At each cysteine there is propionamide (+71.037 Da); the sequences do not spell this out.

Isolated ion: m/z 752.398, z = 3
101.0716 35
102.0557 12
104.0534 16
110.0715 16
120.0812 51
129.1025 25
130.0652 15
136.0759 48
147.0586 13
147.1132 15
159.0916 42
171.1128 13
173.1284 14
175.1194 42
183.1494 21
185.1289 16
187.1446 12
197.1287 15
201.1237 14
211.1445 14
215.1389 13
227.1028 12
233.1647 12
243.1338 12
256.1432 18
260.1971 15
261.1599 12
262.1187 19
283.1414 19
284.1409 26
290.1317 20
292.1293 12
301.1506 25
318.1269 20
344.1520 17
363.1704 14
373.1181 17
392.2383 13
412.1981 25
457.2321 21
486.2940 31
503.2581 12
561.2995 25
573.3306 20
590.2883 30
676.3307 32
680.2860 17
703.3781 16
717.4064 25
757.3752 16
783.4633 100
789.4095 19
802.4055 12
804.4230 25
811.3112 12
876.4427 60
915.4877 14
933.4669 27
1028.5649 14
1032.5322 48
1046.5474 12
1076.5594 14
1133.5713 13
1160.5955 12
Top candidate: NSVIDEVIVCDTIPLSPEIK 90%
Modifications: only the fixed ones; Calculated monoisotopic mass: 2254.1767 Da; Intensity explained: 21%; Bonds covered: 7 of 19; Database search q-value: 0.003; Order not shown by the fragments: N1-V3, I4-V7, I8-I13, P14-L15, P17-E18
Identified fragments: 102.0557 [immonium E], 129.1025 [y1-H2O], 147.1132 [y1], 260.1971 [y2], 283.1414 [b3-H2O], 301.1506 [b3], 392.2383 [y7^2], 486.2940 [y4], 573.3306 [y5], 757.3752 [b7], 783.4633 [y7]

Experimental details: The digesting enzyme was trypsin. For these measurements the instrument was Q Exactive.